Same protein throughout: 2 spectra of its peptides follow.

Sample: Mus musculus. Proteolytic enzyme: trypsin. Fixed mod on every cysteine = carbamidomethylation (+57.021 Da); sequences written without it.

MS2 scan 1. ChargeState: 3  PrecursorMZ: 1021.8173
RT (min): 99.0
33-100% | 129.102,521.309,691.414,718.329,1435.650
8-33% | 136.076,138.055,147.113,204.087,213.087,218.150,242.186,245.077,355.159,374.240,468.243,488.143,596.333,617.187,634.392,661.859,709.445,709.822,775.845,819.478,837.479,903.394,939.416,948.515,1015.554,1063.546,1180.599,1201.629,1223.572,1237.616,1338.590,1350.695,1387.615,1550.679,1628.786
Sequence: IKPEGAIQNNDGLYDPDCDEQGLFK[Formyl]AK
Confidence: probable, 90%
Labelled peaks: y1-H2O (129.10); imm Y (136.08); y1 (147.11); int. DP (213.09); y2 (218.15); b2 (242.19); int. DE (245.08); int. PEGA (355.16); y3 (374.24); int. PEGAI (468.24); int. DPDC (488.14); y4 (521.31); int. PDCDE (617.19); y5 (634.39); y6 (691.41); y12-NH3²⁺ (709.82); y12²⁺ (718.33); y13²⁺ (775.85); y7 (819.48); b8 (837.48); y8 (948.52); y9 (1063.55); b11 (1180.60); y10 (1223.57); b12 (1237.62); y11 (1338.59); b13 (1350.70); y12 (1435.65); y13 (1550.68); b15 (1628.79)

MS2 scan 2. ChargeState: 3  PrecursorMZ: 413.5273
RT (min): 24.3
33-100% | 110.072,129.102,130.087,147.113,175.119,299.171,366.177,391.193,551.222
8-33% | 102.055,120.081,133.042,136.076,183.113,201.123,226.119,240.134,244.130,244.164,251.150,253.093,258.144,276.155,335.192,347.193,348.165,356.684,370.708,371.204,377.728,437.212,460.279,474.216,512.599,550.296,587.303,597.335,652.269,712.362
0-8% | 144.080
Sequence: KDTEITCSER
Confidence: confident, 99%
Labelled peaks: imm E (102.06); imm C(cam) (133.04); y1 (175.12); b2-H2O (226.12); b2 (244.13); y3 (391.19); b4 (474.22); y4 (551.22); b5 (587.30); y5 (652.27)

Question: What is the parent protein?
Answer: Epithelial cell adhesion molecule (Epcam, Q99JW5).

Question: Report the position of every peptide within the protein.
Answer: IKPEGAIQNNDGLYDPDCDEQGLFKAK (82-108), KDTEITCSER (129-138).

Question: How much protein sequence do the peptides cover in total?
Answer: Coverage = 37/315 residues = 12%.